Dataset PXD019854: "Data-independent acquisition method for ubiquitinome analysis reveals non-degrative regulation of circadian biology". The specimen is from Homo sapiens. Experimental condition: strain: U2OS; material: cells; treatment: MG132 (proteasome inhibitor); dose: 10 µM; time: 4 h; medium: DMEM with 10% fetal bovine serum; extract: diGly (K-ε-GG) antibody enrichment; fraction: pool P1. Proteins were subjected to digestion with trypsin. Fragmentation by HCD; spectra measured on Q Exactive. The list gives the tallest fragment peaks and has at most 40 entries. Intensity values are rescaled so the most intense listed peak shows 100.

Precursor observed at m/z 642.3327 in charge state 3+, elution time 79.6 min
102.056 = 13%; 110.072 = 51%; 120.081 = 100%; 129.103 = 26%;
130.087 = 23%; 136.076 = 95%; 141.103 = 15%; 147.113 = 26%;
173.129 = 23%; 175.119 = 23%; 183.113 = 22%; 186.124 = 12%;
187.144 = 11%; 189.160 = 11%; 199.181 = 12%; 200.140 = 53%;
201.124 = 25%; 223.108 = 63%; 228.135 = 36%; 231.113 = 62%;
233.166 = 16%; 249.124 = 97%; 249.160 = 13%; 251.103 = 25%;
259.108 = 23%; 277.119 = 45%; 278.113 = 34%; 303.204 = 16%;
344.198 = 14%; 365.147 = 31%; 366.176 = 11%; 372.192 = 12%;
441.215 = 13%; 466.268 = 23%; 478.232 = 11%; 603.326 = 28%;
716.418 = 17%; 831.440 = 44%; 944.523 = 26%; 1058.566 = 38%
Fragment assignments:
y(1): 147.113
y(3): 303.204
y(4): 466.268
y(5): 603.326
y(6): 716.418
y(7): 831.440
y(8): 944.523
y(9): 1058.566
b(2): 277.119
y(1)-H2O: 129.103
y(1)-NH3: 130.087
b(2)-H2O: 259.108
b(3)-H2O: 372.192
a(1): 102.056
a(2): 249.124
int. IS-CO: 173.129
int. IS-H2O: 183.113
int. NI-CO: 200.140
int. IS: 201.124
int. SY-CO: 223.108
int. NI: 228.135
int. SY: 251.103
int. YN: 278.113
int. SYN: 365.147
int. DIH: 366.176
int. ISYN: 478.232
H immonium: 110.072
F immonium: 120.081
Y immonium: 136.076
Top hit: EFISYNINIDIHYGVK (prob. 0.99)
Precursor mass error: +1.7 ppm
Bond coverage: 9 of 15
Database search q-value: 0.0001
Protein match: Cytoplasmic dynein 1 heavy chain 1 (DYNC1H1, Q14204)
Protein's organism: Homo sapiens
Precursor neutral mass: 1923.976 Da
Order not fixed by the main ion series: E1-F2, I3-I7, G14-V15